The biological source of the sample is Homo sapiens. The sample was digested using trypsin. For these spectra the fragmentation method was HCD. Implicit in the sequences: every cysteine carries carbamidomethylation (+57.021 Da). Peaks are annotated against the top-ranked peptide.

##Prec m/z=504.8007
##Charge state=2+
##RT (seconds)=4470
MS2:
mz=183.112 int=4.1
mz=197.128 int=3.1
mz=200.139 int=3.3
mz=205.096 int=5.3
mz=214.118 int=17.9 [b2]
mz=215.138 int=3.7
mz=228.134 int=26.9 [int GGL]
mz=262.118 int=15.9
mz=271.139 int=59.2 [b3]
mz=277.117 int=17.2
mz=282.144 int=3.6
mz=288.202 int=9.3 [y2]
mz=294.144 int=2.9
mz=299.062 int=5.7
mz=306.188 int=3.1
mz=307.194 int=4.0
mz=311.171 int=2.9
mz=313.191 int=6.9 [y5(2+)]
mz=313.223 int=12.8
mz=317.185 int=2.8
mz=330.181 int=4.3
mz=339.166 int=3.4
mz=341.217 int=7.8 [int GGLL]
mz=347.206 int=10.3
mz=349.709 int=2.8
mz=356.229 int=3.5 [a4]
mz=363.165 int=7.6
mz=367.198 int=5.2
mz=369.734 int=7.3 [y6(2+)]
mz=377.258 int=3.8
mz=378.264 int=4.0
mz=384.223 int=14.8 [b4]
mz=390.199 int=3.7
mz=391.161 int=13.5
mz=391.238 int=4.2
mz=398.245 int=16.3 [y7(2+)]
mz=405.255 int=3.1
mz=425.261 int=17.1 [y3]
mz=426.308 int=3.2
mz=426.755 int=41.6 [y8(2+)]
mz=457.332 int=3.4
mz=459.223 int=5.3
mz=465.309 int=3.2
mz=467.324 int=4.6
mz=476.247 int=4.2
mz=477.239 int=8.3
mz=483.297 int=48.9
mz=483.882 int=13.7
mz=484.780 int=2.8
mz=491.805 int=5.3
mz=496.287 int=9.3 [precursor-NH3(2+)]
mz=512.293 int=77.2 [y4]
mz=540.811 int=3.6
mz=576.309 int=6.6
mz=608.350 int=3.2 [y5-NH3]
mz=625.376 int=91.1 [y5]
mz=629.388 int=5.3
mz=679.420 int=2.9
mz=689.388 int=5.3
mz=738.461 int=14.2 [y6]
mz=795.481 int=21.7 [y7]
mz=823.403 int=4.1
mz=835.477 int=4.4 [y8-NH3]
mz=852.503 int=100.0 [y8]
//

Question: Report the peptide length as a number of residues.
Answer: The peptide has 9 residues.

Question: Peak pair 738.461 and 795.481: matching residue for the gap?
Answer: The residue mass of glycine (G) is 57.021, which matches the gap of 57.020.

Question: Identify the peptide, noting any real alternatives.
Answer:
1) [Carbamyl]-LGGLLSHLR [confident]